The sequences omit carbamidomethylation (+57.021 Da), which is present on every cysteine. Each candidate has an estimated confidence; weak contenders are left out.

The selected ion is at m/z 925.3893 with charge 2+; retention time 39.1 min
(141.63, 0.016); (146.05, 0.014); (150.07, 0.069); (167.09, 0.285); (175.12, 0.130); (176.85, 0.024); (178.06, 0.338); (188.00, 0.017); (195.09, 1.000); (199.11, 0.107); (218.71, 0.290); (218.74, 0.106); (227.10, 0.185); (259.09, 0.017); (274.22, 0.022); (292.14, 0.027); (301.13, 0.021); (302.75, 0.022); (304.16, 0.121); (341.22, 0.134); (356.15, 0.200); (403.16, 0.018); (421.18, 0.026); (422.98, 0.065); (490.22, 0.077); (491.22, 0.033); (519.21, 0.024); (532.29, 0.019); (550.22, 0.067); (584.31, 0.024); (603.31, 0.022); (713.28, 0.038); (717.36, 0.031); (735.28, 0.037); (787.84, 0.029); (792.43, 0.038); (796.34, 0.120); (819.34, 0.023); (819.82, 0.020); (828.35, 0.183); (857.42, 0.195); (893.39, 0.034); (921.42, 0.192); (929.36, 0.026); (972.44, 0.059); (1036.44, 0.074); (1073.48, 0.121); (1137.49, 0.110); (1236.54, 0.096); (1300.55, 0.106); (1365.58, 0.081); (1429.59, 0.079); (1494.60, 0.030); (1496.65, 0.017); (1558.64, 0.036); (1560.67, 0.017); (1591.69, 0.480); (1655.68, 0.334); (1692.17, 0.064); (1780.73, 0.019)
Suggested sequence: GHPEEYTDGM(ox)NLGEER
Confidence: 99%
Also possible: nothing close
Chemical formula: C75H112N22O31S; Error: +3.0 ppm; Matched intensity: 73%; Backbone bonds with an ion: 12 of 15; Protein match: Calcium-transporting ATPase (PMCA, Q59DP9); Location: 1068-1083; Protein's organism: Drosophila melanogaster; Precursor neutral mass: 1848.764 Da
Labelled peaks:
(141.63, 0.016) ?; (146.05, 0.014) ?; (150.07, 0.069) ?; (167.09, 0.285) a2; (175.12, 0.130) y1; (176.85, 0.024) ?; (178.06, 0.338) ?; (188.00, 0.017) ?; (195.09, 1.000) b2; (199.11, 0.107) int(PE-CO); (218.71, 0.290) ?; (218.74, 0.106) ?; (227.10, 0.185) int(PE); (259.09, 0.017) int(EE); (274.22, 0.022) ?; (292.14, 0.027) b3; (301.13, 0.021) ?; (302.75, 0.022) ?; (304.16, 0.121) y2; (341.22, 0.134) ?; (356.15, 0.200) int(PEE); (403.16, 0.018) ?; (421.18, 0.026) b4; (422.98, 0.065) ?; (490.22, 0.077) y4; (491.22, 0.033) ?; (519.21, 0.024) int(PEEY); (532.29, 0.019) ?; (550.22, 0.067) b5; (584.31, 0.024) ?; (603.31, 0.022) y5; (713.28, 0.038) b6; (717.36, 0.031) y6; (735.28, 0.037) int(PEEYTD); (787.84, 0.029) ?; (792.43, 0.038) ?; (796.34, 0.120) y14-CH4SO(2+); (819.34, 0.023) y14-H2O(2+); (819.82, 0.020) y14-NH3(2+); (828.35, 0.183) y14(2+); (857.42, 0.195) y8-CH4SO; (893.39, 0.034) prec-CH4SO(2+); (921.42, 0.192) y8; (929.36, 0.026) b8; (972.44, 0.059) y9-CH4SO; (1036.44, 0.074) y9; (1073.48, 0.121) ?; (1137.49, 0.110) y10; (1236.54, 0.096) ?; (1300.55, 0.106) y11; (1365.58, 0.081) y12-CH4SO; (1429.59, 0.079) y12; (1494.60, 0.030) ?; (1496.65, 0.017) ?; (1558.64, 0.036) y13; (1560.67, 0.017) ?; (1591.69, 0.480) y14-CH4SO; (1655.68, 0.334) y14; (1692.17, 0.064) ?; (1780.73, 0.019) ?

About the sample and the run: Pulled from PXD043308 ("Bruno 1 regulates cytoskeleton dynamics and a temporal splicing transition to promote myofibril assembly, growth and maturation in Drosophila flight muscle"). The biological material was derived from Drosophila melanogaster. Conditions of this sample: material: flight muscle. Peptides were produced with trypsin as the protease. How were the spectra acquired? On Q Exactive HF, using HCD.